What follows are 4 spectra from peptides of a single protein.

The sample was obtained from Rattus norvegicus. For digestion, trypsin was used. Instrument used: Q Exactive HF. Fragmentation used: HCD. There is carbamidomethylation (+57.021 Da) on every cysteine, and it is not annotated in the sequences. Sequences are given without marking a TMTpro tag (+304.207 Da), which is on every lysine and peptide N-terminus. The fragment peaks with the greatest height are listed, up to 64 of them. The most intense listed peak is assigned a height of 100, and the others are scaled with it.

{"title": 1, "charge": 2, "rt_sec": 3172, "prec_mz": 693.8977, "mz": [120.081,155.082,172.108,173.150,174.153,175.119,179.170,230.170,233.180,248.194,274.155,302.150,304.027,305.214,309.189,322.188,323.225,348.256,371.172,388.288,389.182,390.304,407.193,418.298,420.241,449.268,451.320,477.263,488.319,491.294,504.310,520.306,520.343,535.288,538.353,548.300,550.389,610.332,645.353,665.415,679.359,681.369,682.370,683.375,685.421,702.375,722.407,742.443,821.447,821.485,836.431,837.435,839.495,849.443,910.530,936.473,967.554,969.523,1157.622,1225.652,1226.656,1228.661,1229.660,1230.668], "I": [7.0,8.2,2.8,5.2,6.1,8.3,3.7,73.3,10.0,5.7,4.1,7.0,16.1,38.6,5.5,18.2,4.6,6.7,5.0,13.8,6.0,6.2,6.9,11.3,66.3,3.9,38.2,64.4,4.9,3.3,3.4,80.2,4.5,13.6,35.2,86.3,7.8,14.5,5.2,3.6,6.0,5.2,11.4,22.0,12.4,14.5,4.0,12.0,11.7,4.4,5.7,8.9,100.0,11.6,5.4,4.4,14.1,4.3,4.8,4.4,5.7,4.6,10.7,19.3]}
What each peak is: 451.320 y1 +K, 538.353 y2 +S, 685.421 y3 +F, 742.443 y4 +G, 839.495 y5 +P, 910.530 y6 +A, 967.554 y7 +G, 420.241 b1 +D, 477.263 b2 +G, 548.300 b3 +A, 645.353 b4 +P, 702.375 b5 +G, 849.443 b6 +F, 936.473 b7 +S, 520.343 y2-18, 821.485 y5-18, 449.268 a2, 520.306 a3, 821.447 a6, 155.082 internal PG, 302.150 internal PGF, 389.182 internal PGFS, 120.081 imm. F, 305.214 whole tag
Candidates:
1. DGAPGFSK [confident, 99%]

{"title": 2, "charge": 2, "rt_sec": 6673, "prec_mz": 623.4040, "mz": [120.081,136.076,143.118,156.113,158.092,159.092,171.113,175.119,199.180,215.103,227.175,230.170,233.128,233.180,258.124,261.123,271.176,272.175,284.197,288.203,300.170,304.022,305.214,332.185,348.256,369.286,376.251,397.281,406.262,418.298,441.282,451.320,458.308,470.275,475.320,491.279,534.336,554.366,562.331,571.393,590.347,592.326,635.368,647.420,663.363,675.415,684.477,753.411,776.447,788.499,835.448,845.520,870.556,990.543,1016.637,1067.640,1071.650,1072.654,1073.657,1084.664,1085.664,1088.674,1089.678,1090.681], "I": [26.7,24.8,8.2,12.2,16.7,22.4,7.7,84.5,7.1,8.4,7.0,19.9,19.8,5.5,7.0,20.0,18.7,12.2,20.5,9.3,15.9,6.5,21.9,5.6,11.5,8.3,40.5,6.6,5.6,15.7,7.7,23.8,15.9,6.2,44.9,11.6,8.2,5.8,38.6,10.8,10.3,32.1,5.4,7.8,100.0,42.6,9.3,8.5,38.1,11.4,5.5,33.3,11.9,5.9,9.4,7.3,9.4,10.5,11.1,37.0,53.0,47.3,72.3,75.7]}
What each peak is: 175.119 y1 +R, 288.203 y2 +L, 458.308 y4 +GL, 571.393 y5 +L, 684.477 y6 +L, 870.556 y7 +W, 376.251 b1 +A, 562.331 b2 +W, 675.415 b3 +L, 788.499 b4 +L, 845.520 b5 +G, 158.092 y1-17, 271.176 y2-17, 441.282 y4-17, 554.366 y5-17, 348.256 a1, 534.336 a2, 647.420 a3, 284.197 internal LLG, 397.281 internal LLGL, 470.275 internal WLLG, 159.092 imm. W, 305.214 whole tag
Candidates:
1. AWLLGLLR [confident, 99%]

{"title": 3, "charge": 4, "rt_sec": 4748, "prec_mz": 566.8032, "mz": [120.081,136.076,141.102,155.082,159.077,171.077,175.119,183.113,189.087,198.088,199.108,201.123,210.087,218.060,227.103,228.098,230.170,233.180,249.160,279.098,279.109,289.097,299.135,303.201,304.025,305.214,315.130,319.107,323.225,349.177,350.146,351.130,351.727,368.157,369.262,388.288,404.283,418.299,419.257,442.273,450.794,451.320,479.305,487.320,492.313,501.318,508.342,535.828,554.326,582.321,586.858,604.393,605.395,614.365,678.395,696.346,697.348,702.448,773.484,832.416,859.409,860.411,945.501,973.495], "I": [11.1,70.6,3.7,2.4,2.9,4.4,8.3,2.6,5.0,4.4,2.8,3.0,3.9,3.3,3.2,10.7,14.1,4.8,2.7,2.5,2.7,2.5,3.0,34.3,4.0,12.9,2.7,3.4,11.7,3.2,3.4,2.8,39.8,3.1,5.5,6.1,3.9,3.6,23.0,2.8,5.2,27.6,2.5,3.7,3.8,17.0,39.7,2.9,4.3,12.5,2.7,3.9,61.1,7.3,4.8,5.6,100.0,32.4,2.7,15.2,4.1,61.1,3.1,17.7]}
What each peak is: 451.320 y1 +K, 508.342 y2 +G, 605.395 y3 +P, 303.201 y3^2, 702.448 y4 +P, 351.727 y4^2, 773.484 y5 +A, 419.257 b1 +N, 582.321 b2 +Y, 697.348 b3 +D, 860.411 b4 +Y, 973.495 b5 +I, 554.326 a2, 832.416 a4, 945.501 a5, 155.082 internal PG, 159.077 internal TG, 171.077 internal ST-18, 183.113 internal LS-18, 189.087 internal ST, 201.123 internal LS, 218.060 internal GC, 279.098 internal YD, 289.097 internal GCA, 319.107 internal TGC, 136.076 imm. Y, 305.214 whole tag
Candidates:
1. NYDYILSTGCAPPGK [confident, 99%]

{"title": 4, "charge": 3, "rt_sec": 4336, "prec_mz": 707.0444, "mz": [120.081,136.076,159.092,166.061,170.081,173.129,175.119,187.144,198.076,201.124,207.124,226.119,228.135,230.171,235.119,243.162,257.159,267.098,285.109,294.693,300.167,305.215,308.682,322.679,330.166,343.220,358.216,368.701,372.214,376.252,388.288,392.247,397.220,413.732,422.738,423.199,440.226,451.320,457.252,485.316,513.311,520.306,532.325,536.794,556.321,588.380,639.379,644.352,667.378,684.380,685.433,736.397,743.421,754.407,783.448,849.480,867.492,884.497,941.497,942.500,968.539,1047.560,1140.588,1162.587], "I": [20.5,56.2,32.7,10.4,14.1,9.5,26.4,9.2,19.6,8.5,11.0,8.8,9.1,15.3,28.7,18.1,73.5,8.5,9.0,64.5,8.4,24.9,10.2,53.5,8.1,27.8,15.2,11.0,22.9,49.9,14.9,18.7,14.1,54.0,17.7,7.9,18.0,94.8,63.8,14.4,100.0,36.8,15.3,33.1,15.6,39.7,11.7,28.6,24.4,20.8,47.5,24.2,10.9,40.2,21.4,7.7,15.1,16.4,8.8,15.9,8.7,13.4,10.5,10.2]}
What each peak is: 175.119 y1 +R, 457.252 y5, 556.321 y6 +V, 684.380 y7 +Q, 783.448 y8 +V, 884.497 y9 +T, 1047.560 y10 +Y, 1162.587 y11 +D, 376.252 b1 +A, 513.311 b2 +H, 257.159 b2^2, 644.352 b3 +M, 322.679 b3^2, 743.421 b4 +V, 372.214 b4^2, 422.738 b5^2 +T, 536.794 b7^2 +LD, 440.226 y5-17, 413.732 b5-18^2, 485.316 a2, 173.129 internal VT-28, 201.124 internal VT, 226.119 internal PGA, 228.135 internal VQ, 330.166 internal TLD, 136.076 imm. Y, 305.215 whole tag
Candidates:
1. AHMVTLDYTVQVPGAGR [probable, 90%]

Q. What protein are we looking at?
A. Glycine N-methyltransferase (Gnmt, P13255).

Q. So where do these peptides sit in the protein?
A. AWLLGLLR (47-54), NYDYILSTGCAPPGK (177-191), AHMVTLDYTVQVPGAGR (214-230), DGAPGFSK (231-238).

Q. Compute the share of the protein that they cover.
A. Together they cover 48 out of 293 residues (16%).